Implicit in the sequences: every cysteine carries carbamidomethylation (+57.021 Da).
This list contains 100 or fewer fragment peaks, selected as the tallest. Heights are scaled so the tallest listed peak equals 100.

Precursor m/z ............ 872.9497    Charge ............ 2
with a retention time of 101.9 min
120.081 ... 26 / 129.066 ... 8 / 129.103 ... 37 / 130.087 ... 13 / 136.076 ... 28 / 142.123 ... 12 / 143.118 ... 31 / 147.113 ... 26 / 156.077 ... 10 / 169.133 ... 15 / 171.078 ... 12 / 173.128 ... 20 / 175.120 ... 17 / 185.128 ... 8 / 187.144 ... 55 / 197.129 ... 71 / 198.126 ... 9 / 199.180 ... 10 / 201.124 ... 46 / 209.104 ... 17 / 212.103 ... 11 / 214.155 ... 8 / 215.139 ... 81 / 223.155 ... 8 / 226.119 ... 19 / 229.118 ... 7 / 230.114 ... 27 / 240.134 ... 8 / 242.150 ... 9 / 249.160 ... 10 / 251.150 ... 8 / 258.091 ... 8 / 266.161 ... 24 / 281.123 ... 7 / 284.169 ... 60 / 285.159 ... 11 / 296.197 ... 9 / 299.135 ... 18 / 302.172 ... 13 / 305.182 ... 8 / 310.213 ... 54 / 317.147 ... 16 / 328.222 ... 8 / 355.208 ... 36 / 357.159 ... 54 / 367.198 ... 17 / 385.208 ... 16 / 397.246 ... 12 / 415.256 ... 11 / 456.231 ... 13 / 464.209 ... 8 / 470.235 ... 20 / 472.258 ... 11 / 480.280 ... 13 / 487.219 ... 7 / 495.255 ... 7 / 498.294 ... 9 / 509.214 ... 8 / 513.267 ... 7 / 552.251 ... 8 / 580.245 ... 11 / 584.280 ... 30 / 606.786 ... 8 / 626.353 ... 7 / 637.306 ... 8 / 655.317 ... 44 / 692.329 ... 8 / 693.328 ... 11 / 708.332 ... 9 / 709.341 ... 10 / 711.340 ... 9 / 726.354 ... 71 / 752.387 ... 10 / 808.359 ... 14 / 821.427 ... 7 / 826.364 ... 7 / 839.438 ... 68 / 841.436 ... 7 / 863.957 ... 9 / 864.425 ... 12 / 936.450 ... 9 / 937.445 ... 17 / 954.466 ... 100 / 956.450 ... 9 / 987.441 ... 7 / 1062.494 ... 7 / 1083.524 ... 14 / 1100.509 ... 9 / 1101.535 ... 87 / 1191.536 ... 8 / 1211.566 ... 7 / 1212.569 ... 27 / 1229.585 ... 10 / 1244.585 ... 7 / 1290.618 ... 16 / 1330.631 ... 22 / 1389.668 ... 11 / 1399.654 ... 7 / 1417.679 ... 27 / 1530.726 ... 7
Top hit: LTLSTQFN(deam)LAANDAHK (prob. 99%)
Modifications: deamidation on N8
Chemical formula: C76H121N21O26
Error: +3.3 ppm
Matched intensity: 67%
Cleavages seen: 14 of 15
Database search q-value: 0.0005
Precursor neutral mass: 1743.885 Da
Fragment assignments: 147.113 (y1); 284.169 (y2); 355.208 (y3); 470.235 (y4); 584.280 (y5); 655.317 (y6); 726.354 (y7); 839.438 (y8); 954.466 (y9); 1101.535 (y10); 1229.585 (y11); 1330.631 (y12); 1417.679 (y13); 709.341 (y13++); 215.139 (b2); 328.222 (b3); 415.256 (b4); 129.103 (y1-H2O); 130.087 (y1-NH3); 266.161 (y2-H2O); 637.306 (y6-H2O); 821.427 (y8-H2O); 936.450 (y9-H2O); 937.445 (y9-NH3); 1083.524 (y10-H2O); 1212.569 (y11-NH3); 606.786 (y11-NH3++); 1399.654 (y13-H2O); 197.129 (b2-H2O); 310.213 (b3-H2O); 397.246 (b4-H2O); 498.294 (b5-H2O); 626.353 (b6-H2O); 187.144 (a2); 173.128 (int LS-CO); 185.128 (int LA); 201.124 (int LS); 209.104 (int AH); 212.103 (int TQ-H2O); 229.118 (int N(deam)L); 230.114 (int TQ); 299.135 (int STQ-H2O); 302.172 (int TLS); 317.147 (int STQ); 120.081 (imm(F))

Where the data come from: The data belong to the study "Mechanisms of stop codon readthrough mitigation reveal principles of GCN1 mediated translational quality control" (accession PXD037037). The study covers Caenorhabditis elegans and Homo sapiens. Proteolysis: trypsin. Run on Q Exactive HF, fragmented with HCD.